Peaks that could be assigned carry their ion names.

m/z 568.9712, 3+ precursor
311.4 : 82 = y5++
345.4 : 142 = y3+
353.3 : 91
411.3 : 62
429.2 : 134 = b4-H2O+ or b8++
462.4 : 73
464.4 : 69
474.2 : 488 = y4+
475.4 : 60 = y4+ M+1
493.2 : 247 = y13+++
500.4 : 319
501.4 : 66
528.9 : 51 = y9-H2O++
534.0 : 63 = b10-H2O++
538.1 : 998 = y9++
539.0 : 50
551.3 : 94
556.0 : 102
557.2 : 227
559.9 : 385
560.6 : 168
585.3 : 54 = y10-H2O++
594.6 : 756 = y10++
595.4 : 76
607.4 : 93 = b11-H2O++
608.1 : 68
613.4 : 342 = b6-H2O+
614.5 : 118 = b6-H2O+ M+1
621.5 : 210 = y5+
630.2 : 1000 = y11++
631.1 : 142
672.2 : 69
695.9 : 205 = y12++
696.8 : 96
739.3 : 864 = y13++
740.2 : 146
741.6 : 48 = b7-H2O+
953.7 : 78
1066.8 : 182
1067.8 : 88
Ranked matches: {"EVSMALKPDLFEGLR": "99%"}
Modifications: none
Mass error: +0.1 ppm
Explained intensity: 69%
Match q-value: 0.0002
Protein match: Mitochondrial import receptor subunit TOM40-1 (SELMODRAFT_180110, D8QNZ8)
Taxon: Selaginella moellendorffii
Neutral mass: 1703.892 Da

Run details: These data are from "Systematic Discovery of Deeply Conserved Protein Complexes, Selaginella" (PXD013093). The sample derives from Selaginella moellendorffii. The enzyme used for digestion was trypsin. The instrument in this experiment was Orbitrap Fusion Lumos. Low-resolution MS/MS; allow 0.5 m/z on fragment masses.